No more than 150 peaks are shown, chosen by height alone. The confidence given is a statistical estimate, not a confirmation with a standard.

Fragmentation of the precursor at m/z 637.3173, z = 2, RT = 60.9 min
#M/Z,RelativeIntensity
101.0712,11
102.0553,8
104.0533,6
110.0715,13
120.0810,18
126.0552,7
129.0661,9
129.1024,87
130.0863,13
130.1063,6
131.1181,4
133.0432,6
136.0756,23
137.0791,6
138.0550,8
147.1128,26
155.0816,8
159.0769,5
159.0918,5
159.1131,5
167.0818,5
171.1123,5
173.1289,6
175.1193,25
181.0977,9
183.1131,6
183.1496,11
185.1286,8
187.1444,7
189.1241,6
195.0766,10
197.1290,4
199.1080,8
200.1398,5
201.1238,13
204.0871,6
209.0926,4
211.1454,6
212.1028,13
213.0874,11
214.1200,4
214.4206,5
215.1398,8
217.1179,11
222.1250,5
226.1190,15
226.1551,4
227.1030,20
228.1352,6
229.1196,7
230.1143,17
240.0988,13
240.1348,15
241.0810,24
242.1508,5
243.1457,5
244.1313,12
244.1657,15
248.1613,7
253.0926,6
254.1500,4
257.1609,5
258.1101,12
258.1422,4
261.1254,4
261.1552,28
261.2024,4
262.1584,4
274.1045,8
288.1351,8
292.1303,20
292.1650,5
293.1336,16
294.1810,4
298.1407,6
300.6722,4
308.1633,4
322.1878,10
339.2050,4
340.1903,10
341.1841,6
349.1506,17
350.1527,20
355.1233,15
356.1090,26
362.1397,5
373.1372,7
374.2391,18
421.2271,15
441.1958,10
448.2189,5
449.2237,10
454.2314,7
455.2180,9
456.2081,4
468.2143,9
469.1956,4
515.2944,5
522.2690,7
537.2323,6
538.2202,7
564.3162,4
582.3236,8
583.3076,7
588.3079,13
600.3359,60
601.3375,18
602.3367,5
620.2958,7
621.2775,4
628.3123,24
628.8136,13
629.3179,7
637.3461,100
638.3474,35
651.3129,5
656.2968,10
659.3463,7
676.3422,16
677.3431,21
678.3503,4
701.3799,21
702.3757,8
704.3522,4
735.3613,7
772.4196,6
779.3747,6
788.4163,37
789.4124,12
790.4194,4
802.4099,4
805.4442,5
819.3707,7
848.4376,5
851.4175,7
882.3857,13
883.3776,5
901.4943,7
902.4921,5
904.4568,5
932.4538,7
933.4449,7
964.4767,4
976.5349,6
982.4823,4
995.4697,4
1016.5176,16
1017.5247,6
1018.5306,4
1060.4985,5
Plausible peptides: {"QEDLSTPELNK": "very strong"}
PTMs: none
Elemental formula: C53H88N14O22
Theoretical neutral mass: 1272.6198 Da
Precursor error: +0.2 ppm
Share of listed intensity explained: 38%
Source protein: Uncharacterized protein (DPMN_034226, A0A9D4M8K8)
Precursor neutral mass: 1272.620 Da
Order taken from the database: Q1-E2, P7-E8
Fragment ions: a1 (101.0712), imm(E) (102.0553), y1-H2O (129.1024), y1-NH3 (130.0863), y1-H2O iso1 (130.1063), y1 (147.1128), a2 (230.1143), b2-H2O (240.0988), b2-NH3 (241.0810), y2-H2O (243.1457), y2-NH3 (244.1313), b2 (258.1101), y2 (261.1552), y2 iso1 (262.1584), y5^2 (300.6722), b3-H2O (355.1233), b3-NH3 (356.1090), b3 (373.1372), y3 (374.2391), int PELN (454.2314), b4-H2O (468.2143), b4-NH3 (469.1956), y5-H2O (582.3236), y5-NH3 (583.3076), y5 (600.3359), y5 iso1 (601.3375), y5 iso2 (602.3367), prec-H2O^2 (628.3123), prec-H2O^2 iso1 (628.8136), prec-H2O^2 iso2 (629.3179), b6-H2O (656.2968), y6 (701.3799), y7 (788.4163), b8-H2O (882.3857), b8-NH3 (883.3776), y8 (901.4943), y8 iso1 (902.4921), b9-H2O (995.4697), y9 (1016.5176), y9 iso1 (1017.5247), y9 iso2 (1018.5306)

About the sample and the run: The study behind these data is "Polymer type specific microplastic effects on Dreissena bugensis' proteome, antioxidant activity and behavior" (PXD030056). The sample originates from Dreissena rostriformis bugensis. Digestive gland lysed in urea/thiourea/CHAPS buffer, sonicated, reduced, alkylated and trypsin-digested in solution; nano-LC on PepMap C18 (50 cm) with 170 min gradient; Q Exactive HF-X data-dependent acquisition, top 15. Experimental condition: material: digestive gland. The protein sample was treated with trypsin for digestion. Instrument for these spectra: Q Exactive HF-X.